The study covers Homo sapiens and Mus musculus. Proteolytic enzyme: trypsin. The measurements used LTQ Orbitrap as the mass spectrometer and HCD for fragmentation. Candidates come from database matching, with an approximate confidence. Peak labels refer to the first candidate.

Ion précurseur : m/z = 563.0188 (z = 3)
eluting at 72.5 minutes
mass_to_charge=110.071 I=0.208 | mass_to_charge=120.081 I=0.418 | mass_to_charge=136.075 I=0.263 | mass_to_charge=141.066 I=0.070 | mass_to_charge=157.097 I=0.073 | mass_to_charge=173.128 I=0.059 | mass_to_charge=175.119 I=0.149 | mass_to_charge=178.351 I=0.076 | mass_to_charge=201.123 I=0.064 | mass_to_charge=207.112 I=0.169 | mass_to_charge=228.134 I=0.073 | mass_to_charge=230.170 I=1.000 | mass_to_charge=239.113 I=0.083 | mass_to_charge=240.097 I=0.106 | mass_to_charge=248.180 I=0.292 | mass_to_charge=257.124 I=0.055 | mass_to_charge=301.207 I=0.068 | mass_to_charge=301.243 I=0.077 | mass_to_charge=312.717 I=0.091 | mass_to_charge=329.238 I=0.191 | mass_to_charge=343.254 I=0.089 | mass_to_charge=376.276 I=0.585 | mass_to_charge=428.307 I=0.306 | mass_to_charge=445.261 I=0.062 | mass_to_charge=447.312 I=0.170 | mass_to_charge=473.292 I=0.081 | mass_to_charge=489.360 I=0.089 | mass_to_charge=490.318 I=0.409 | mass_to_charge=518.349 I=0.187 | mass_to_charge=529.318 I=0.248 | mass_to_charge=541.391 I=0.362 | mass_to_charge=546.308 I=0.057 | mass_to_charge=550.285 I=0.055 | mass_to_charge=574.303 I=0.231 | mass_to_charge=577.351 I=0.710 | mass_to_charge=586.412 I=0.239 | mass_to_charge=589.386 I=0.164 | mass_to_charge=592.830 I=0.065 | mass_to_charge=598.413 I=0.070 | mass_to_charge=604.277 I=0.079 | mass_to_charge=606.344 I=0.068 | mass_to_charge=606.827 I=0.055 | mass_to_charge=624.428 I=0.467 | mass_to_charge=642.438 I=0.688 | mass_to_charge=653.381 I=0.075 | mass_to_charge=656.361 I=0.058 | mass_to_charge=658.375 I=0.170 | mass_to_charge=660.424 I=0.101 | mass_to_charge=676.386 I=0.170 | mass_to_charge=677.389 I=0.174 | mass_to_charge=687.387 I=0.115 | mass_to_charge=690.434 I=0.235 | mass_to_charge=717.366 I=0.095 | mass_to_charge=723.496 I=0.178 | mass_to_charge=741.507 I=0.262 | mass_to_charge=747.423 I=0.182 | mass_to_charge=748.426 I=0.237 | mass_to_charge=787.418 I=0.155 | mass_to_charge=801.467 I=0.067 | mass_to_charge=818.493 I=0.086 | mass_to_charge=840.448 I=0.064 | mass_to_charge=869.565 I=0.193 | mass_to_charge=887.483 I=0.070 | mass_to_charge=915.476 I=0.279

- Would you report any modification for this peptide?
  Yes, it has a TMT 6/10/11-plex tag on the N-terminus and a TMT 6/10/11-plex tag on K11.

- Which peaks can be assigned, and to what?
  376.276 → y1
490.318 → y2
577.351 → y3
690.434 → y4
818.493 → y5
329.238 → b1
428.307 → b2
541.391 → b3
642.438 → b4
741.507 → b5
869.565 → b6
473.292 → y2-NH3
801.467 → y5-NH3
624.428 → b4-H2O
723.496 → b5-H2O
301.243 → a1
173.128 → internal TV-CO
201.123 → internal TV
228.134 → internal VQ
257.124 → internal QQ
230.170 → whole tag

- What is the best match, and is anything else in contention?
  (tmt)-VVITVQQLSNK(tmt) - 99%

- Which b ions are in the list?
  b1, b2, b3, b4, b5 and b6.

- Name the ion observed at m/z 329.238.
  Identity of m/z 329.238: b1 - the first residue (V), charge 1+.

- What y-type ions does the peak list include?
  y1, y2, y3, y4 and y5.